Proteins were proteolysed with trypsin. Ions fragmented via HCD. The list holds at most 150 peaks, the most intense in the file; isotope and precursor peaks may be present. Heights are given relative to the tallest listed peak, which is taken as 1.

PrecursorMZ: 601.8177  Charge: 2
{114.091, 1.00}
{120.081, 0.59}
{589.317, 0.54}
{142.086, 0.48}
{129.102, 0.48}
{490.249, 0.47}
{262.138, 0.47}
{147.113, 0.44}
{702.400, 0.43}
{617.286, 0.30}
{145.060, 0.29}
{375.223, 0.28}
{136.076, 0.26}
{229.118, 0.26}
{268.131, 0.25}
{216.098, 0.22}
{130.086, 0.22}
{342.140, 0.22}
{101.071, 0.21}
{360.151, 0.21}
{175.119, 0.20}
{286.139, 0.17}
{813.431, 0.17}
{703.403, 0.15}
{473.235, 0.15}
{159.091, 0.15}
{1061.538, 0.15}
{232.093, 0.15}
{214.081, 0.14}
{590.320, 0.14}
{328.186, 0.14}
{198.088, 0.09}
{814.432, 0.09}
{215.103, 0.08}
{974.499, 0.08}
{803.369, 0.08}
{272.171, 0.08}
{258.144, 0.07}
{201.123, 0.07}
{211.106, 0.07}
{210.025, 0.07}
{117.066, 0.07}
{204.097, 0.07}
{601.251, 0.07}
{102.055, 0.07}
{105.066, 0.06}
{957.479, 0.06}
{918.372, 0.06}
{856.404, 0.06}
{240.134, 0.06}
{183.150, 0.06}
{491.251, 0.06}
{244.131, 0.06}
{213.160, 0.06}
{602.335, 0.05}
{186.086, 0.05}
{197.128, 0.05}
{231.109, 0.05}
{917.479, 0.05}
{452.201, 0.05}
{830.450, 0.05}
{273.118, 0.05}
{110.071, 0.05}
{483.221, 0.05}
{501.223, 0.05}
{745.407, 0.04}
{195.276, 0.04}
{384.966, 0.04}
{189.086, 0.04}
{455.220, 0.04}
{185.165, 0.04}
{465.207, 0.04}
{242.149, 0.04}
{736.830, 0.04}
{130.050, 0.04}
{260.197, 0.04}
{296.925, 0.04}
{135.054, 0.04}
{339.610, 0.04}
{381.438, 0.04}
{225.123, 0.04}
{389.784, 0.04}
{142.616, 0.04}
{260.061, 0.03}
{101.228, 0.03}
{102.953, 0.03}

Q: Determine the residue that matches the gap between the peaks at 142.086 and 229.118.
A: gap=87.032; residue=serine (S); residue mass=87.032

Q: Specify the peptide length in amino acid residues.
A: 11 residues in total.

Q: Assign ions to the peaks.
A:
m/z 101.071: immonium Q
m/z 114.091: a1
m/z 117.066: internal SG-CO
m/z 129.102: y1-H2O
m/z 130.086: y1-NH3
m/z 142.086: b1
m/z 145.060: internal SG
m/z 147.113: y1
m/z 185.165: internal IV-CO
m/z 198.088: internal SQ-H2O
m/z 201.123: a2
m/z 211.106: b2-H2O
m/z 213.160: internal IV
m/z 214.081: internal SGS-H2O
m/z 215.103: internal VD
m/z 216.098: internal SQ
m/z 229.118: b2
m/z 232.093: internal SGS
m/z 242.149: internal QI
m/z 244.131: y2-H2O
m/z 258.144: a3
m/z 262.138: y2
m/z 268.131: b3-H2O
m/z 273.118: internal GSQ
m/z 286.139: b3
m/z 328.186: internal IVD
m/z 360.151: internal SGSQ
m/z 375.223: y3
m/z 473.235: a5
m/z 483.221: b5-H2O
m/z 490.249: y4
m/z 491.251: y4 iso1
m/z 501.223: b5
m/z 589.317: y5
m/z 590.320: y5 iso1
m/z 702.400: y6
m/z 703.403: y6 iso1
m/z 813.431: y7-NH3
m/z 814.432: y7-NH3 iso1
m/z 830.450: y7
m/z 917.479: y8
m/z 957.479: y9-NH3
m/z 974.499: y9
m/z 1061.538: y10

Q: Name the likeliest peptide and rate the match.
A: (ac)-VSGSQIVDIDK [very strong, 99%]

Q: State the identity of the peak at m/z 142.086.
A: You are looking at b1 at m/z 142.086, which corresponds to the first residue (V), charge 1+.

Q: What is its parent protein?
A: Gamma-aminobutyric acid receptor-associated protein-like 2 (GABARAPL2, P60520), residues 36 to 46.